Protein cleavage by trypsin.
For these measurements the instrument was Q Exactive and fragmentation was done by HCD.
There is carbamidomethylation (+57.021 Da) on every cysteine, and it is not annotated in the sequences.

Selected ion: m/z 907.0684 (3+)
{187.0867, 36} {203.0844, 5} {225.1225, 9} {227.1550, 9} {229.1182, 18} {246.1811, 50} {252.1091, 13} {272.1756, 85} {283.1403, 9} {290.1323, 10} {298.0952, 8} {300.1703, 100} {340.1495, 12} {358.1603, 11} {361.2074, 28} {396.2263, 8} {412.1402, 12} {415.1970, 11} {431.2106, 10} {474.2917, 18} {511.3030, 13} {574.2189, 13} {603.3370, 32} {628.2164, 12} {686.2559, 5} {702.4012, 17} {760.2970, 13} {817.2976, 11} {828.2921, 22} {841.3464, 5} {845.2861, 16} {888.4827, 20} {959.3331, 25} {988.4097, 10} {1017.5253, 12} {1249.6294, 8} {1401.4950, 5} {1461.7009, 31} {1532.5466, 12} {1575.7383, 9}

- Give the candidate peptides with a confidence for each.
  LWMAESECHNPDTMEWVEIDVK, almost certain

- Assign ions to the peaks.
  203.0844 (internal MA), 229.1182 (internal VE), 246.1811 (y2), 252.1091 (internal HN), 272.1756 (a2), 298.0952 (internal CH), 300.1703 (b2), 340.1495 (internal EID-18), 358.1603 (internal EID), 361.2074 (y3), 412.1402 (internal CHN), 415.1970 (internal EWV), 431.2106 (b3), 474.2917 (y4), 574.2189 (internal PDTME), 603.3370 (y5), 702.4012 (y6), 760.2970 (internal PDTMEW), 888.4827 (y7), 1017.5253 (y8), 1461.7009 (y12), 1575.7383 (y13)

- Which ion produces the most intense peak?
  The peak at m/z 300.1703 is b2: the first 2 residues (LW), charge 1+.